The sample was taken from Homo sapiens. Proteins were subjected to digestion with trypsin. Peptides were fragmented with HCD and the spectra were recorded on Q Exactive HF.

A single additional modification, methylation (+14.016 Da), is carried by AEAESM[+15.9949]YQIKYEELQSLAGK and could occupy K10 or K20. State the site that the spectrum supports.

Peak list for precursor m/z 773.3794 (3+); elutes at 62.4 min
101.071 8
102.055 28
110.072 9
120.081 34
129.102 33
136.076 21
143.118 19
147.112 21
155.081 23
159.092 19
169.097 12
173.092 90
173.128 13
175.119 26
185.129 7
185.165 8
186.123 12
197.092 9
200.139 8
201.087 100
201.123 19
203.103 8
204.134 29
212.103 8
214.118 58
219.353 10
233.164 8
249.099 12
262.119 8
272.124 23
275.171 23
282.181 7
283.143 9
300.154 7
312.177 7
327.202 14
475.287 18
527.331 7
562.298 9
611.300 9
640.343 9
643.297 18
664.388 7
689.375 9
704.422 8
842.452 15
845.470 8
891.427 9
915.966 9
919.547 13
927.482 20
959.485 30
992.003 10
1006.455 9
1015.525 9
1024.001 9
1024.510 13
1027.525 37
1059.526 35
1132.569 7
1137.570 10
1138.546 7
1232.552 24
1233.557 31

Supporting ion data: y1 at 147.112, y2 at 204.134 and y3 at 275.171. Fit: K10, not K20. The modified residue is K10: AEAESM[+15.9949]YQIK[+14.0157]YEELQSLAGK.

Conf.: probable
Fragment annotation: immonium Q 101.071 | immonium E 102.055 | y1-H2O 129.102 | immonium Y 136.076 | y1 147.112 | a2 173.092 | y2-H2O 186.123 | b2 201.087 | y2 204.134 | b3 272.124 | y3 275.171 | y5 475.287 | y11++ 640.343 | y14++ 842.452 | y8 845.470 | y15++ 915.966 | y16-CH4SO++ 927.482 | y16++ 959.485 | y17-CH4SO++ 992.003 | y17++ 1024.001 | y17++ M+1 1024.510 | y18-CH4SO++ 1027.525 | y18++ 1059.526 | y10 1137.570